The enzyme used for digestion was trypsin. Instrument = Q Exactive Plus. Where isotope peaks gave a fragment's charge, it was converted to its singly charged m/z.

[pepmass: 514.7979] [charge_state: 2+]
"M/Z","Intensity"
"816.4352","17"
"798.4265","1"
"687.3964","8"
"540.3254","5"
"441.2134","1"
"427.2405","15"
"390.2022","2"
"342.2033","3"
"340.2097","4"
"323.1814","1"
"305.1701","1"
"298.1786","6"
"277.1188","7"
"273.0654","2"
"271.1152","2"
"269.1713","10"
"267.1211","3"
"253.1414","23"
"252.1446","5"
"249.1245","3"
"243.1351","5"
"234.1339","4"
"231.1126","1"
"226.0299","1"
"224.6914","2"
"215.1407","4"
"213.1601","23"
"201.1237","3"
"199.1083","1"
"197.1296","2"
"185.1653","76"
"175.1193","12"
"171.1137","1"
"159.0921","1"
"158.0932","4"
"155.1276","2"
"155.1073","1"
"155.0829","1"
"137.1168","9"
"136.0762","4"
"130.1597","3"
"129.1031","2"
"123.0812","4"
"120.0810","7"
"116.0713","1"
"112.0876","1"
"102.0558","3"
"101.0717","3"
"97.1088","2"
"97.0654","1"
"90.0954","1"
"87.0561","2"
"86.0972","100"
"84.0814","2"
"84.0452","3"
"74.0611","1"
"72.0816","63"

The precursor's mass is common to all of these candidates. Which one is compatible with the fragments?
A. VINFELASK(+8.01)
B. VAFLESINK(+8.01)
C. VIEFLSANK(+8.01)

Final answer: C, VIEFLSANK(+8.01). b and y ions with a match: 3 for A, 3 for B and 9 for C.

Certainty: firm
Labelled peaks:
155.1276  y1
269.1713  y2
340.2097  y3
427.2405  y4
540.3254  y5
687.3964  y6
816.4352  y7
213.1601  b2
342.2033  b3
137.1168  y1-18
252.1446  y2-17
323.1814  y3-17
798.4265  y7-18
185.1653  a2
201.1237  internal LS
215.1407  internal IE-28
243.1351  internal IE
249.1245  internal EF-28
277.1188  internal EF
390.2022  internal IEF
72.0816  immonium V
84.0452  immonium E-18
86.0972  immonium L/I
87.0561  immonium N
102.0558  immonium E
120.0810  immonium F